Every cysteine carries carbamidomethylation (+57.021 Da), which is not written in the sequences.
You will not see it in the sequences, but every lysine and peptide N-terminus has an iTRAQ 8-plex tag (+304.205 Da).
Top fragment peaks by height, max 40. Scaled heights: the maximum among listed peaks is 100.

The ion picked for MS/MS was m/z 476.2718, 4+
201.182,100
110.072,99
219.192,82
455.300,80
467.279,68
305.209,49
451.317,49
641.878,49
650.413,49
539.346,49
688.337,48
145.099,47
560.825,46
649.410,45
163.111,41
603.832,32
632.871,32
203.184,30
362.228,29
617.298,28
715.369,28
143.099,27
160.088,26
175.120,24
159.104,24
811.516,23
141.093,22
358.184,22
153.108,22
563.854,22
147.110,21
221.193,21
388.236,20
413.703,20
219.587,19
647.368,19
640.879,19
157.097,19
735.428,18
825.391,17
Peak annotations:
immonium H: 110.072
y1: 175.120
cleaved tag: 305.209
b3++: 455.300
b8+++: 467.279
b5++: 539.346
y5: 617.298
y6: 688.337
y7: 825.391
Best hit: TAKPAHANDNVR (prob. 0.99)
Modified residues: only the fixed ones
Theoretical neutral mass: 1901.0693 Da
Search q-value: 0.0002
Stretches of unproven order: T1-K3, P4-A5, D9-V11

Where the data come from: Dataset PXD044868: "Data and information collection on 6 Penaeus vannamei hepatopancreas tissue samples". The specimen is from Penaeus vannamei. Experimental condition: material: hepatopancreas; treatment: white spot syndrome virus infection; time: 12 h post infection. The proteins underwent trypsin digestion. Spectra were acquired on Q Exactive HF.